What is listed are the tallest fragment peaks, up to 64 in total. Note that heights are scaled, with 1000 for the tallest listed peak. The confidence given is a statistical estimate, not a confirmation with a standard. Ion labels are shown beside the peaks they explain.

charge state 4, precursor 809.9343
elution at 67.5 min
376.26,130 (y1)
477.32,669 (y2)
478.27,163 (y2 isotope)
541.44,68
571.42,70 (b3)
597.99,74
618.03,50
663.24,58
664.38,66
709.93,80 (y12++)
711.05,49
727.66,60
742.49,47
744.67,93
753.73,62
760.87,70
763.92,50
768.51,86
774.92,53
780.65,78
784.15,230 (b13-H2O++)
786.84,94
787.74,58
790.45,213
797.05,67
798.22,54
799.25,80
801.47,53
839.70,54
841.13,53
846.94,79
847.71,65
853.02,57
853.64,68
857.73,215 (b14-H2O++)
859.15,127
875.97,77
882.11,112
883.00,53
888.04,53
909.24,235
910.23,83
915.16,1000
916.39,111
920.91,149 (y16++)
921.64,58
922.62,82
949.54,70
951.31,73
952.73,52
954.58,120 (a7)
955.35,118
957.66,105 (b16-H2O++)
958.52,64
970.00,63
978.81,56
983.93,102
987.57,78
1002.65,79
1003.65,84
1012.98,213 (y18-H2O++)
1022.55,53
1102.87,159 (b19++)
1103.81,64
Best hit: [+229.1629]-ELVPDQAVISDSTFSLANSPGSESVTK[+229.1629]
Match confidence: 90%
Could also be: none
Elemental formula: C135[13C]8H232N32[15N]2O50 | Source protein: A-kinase anchor protein 13 (AKAP13, Q12802) | Residues: 772-798 | Organism: Homo sapiens | Neutral mass: 3235.708 Da

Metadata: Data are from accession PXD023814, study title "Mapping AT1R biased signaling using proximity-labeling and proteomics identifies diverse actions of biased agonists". Sample species: Homo sapiens. enzyme=trypsin. Peptides were fragmented with CID. Expect fragment mass errors of up to 0.5 m/z.